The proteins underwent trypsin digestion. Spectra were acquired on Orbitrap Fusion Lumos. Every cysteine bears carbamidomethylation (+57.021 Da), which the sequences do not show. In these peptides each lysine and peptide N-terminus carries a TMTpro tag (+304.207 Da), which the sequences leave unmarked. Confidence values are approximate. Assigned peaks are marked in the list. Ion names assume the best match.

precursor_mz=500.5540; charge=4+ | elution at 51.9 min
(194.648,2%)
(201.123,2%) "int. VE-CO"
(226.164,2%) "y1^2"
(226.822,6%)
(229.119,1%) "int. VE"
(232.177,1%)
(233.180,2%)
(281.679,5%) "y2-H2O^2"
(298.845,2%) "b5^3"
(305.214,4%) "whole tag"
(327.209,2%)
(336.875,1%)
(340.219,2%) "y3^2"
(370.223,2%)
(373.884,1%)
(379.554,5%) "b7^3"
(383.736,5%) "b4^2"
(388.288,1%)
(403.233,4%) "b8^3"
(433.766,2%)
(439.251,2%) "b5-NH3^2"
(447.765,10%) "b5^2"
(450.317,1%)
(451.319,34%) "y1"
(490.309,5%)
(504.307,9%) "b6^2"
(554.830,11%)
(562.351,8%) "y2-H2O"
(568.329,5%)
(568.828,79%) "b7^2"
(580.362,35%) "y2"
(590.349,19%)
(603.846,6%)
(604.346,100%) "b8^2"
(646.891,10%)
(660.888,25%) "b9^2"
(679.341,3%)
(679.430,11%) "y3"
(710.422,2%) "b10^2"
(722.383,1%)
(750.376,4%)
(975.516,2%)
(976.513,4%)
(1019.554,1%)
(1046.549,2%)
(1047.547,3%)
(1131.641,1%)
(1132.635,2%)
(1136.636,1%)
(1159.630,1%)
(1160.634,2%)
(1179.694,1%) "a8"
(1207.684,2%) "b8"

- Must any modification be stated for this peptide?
  No, nothing to report.

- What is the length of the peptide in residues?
  12 residues long.

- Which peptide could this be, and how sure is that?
  ARPHQLEAIVEK
Match confidence: 99%

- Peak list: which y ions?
  y1, y2 and y3.

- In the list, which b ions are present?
  b4, b5, b6, b7, b8, b9 and b10.

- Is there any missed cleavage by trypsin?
  Missed cleavages: none.

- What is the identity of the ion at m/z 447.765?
  The signal at m/z 447.765 corresponds to b5^2, namely the first 5 residues (ARPHQ), charge 2+.